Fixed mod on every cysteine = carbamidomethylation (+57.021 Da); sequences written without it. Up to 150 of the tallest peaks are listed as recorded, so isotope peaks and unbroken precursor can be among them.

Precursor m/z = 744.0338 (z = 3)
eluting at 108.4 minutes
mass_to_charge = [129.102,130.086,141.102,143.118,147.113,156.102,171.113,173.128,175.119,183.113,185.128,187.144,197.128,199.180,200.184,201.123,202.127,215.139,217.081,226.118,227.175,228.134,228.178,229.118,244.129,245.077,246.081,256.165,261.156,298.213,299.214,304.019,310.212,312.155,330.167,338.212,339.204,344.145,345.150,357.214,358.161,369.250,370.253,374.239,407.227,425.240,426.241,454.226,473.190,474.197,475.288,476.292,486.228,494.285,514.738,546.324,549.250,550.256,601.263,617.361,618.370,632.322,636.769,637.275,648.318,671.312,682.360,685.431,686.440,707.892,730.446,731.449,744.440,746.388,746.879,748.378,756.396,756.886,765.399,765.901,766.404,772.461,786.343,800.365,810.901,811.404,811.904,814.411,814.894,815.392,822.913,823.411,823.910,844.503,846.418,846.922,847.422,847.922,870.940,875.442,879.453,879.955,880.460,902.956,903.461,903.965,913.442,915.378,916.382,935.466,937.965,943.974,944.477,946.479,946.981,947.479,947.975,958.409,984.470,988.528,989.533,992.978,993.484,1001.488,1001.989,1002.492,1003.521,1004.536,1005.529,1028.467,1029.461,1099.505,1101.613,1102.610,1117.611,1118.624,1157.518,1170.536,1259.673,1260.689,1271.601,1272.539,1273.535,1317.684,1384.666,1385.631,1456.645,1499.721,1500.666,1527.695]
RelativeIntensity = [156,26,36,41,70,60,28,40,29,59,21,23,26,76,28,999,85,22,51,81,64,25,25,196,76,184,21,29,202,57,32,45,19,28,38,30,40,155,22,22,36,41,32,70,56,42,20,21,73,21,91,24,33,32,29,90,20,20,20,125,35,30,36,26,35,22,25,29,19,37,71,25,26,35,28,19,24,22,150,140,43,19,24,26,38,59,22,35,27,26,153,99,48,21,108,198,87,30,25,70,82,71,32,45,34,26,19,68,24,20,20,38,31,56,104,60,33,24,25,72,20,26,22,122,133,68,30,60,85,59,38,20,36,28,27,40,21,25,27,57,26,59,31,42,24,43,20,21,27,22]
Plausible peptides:
1. DIDELN(+0.98)DRVDANELAATLNK (90%)
2. DIDELNDRVDAN(+0.98)ELAATLNK (5%)
Too few site-determining ions to place the modification firmly.
Theoretical neutral mass: 2229.0761 Da; Share of listed intensity explained: 54%; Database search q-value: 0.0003; Residues whose order the peaks leave open: D1-I2, R8-E13
Annotation for the first candidate: 147.113: y1, 261.156: y2, 374.239: y3, 475.288: y4, 546.324: y5, 617.361: y6, 730.446: y7, 707.892: y13^2, 765.399: y14^2, 822.913: y15^2, 879.453: y16^2, 943.974: y17^2, 1001.488: y18^2, 229.118: b2, 344.145: b3, 473.190: b4, 129.102: y1-H2O, 130.086: y1-NH3, 244.129: y2-NH3, 357.214: y3-NH3, 756.396: y14-H2O^2, 756.886: y14-NH3^2, 870.940: y16-NH3^2, 935.466: y17-NH3^2, 992.978: y18-NH3^2, 201.123: a2, 185.128: internal-LA, 187.144: internal-TL-CO, 197.128: internal-TL-H2O, 215.139: internal-TL, 217.081: internal-DE-CO, 228.134: internal-LN, 245.077: internal-DE, 256.165: internal-LAA, 358.161: internal-IDE, 486.228: internal-N(+0.98)DRV, 202.127: a2 13C, 246.081: internal-DE 13C, 345.150: b3 13C, 474.197: b4 13C, 476.292: y4 13C, 618.370: y6 13C, 731.449: y7 13C, 765.901: y14^2 13C, 766.404: y14^2 13C2, 823.411: y15^2 13C, 823.910: y15^2 13C2, 879.955: y16^2 13C, 880.460: y16^2 13C2, 944.477: y17^2 13C, 993.484: y18-NH3^2 13C, 1001.989: y18^2 13C, 1002.492: y18^2 13C2

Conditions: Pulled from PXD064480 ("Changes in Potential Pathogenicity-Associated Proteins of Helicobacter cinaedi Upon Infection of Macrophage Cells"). Organism of origin: Helicobacter cinaedi CCUG 18818 = ATCC BAA-847. Sample details: strain: ATCC BAA-847. The protein sample was treated with trypsin for digestion. MS instrument: Q Exactive HF.